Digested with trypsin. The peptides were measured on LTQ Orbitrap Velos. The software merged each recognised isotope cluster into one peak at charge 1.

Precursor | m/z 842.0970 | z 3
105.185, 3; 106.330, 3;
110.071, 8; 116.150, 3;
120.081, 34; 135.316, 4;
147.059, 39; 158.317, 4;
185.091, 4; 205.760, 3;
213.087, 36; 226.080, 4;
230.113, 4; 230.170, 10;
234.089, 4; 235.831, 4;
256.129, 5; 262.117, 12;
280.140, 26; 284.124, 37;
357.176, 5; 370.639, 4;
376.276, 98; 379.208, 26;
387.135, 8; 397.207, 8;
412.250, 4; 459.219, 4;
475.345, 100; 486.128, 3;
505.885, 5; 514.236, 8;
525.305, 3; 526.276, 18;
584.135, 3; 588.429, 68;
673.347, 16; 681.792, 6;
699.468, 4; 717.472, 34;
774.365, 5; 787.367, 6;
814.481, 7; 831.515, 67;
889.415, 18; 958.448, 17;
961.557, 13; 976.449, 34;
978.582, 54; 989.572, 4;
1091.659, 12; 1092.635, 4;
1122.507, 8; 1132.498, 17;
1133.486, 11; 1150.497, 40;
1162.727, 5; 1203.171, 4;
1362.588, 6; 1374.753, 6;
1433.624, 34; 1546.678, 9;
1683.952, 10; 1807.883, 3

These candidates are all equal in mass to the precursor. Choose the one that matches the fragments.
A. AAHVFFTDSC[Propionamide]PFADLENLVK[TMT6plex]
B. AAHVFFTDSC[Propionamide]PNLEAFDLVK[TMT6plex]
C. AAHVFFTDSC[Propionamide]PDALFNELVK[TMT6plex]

Pick C, AAHVFFTDSC[Propionamide]PDALFNELVK[TMT6plex].

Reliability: 99%
Ion assignments:
y1	376.28
y2	475.35
y3	588.43
y4	717.47
y5	831.52
y6	978.58
y7	1091.66
b3	280.14
b4	379.21
b5	526.28
b6	673.35
b8	889.42
b9	976.45
b10	1150.50
b12	1362.59
b12 2+	681.79
b13	1433.62
y4-H2O	699.47
y5-NH3	814.48
y6-NH3	961.56
b9-H2O	958.45
b10-H2O	1132.50
a10	1122.51
PD-CO internal	185.09
PD internal	213.09
FN internal	262.12
PDA internal	284.12
NEL internal	357.18
C[Propionamide]PD internal	387.14
PDAL internal	397.21
H immonium	110.07
F immonium	120.08
intact tag	230.17